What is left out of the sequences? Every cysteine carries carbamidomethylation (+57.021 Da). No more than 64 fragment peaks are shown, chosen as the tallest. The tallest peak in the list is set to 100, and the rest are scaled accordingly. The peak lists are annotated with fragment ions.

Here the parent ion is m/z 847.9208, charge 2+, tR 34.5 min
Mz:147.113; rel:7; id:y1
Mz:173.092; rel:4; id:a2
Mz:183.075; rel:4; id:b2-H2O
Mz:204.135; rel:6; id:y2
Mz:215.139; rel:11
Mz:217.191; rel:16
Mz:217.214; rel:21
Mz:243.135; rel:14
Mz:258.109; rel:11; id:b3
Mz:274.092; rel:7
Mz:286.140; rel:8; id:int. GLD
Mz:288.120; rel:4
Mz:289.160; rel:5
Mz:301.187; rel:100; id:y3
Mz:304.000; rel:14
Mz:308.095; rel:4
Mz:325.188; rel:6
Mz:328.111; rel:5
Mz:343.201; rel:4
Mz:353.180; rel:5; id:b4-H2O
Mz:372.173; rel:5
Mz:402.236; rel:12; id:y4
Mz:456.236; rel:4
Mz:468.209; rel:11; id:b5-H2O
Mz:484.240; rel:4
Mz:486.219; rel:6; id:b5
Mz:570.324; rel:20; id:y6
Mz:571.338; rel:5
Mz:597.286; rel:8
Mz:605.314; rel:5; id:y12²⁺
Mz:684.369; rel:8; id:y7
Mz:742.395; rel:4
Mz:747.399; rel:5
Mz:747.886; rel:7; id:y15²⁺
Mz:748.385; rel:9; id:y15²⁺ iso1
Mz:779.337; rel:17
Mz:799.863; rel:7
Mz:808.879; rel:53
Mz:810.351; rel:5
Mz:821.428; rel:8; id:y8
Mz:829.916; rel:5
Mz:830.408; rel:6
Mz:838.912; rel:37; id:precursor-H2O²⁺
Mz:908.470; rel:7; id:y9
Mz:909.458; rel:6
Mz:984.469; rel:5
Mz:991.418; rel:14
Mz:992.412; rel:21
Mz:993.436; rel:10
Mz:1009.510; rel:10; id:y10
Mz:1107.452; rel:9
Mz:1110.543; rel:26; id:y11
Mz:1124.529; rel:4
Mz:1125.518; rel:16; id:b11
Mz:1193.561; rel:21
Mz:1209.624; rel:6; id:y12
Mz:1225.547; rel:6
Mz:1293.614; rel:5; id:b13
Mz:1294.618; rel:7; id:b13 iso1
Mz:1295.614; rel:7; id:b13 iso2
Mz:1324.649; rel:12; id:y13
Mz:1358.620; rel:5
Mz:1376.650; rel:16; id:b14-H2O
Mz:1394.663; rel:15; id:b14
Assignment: EAGLDVTTSHNPATPGK (confidence 0.99)
Modifications: none | Calculated mass: 1693.8271 Da | Share of listed intensity explained: 54% | Bonds covered: 14 of 16 | Protein: D-3-phosphoglycerate dehydrogenase (PHGDH, A0A140T866) | Location: 473-489 | Protein's organism: Bos taurus | Observed mass: 1693.827 Da | Order not shown by the fragments: E1-A2, P12-A13

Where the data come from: The sample derives from Bos taurus. Conditions of this sample: material: hypothalamic arcuate nucleus. Peptides were generated by digestion with trypsin. Fragment spectra were generated by HCD and measured on Q Exactive HF.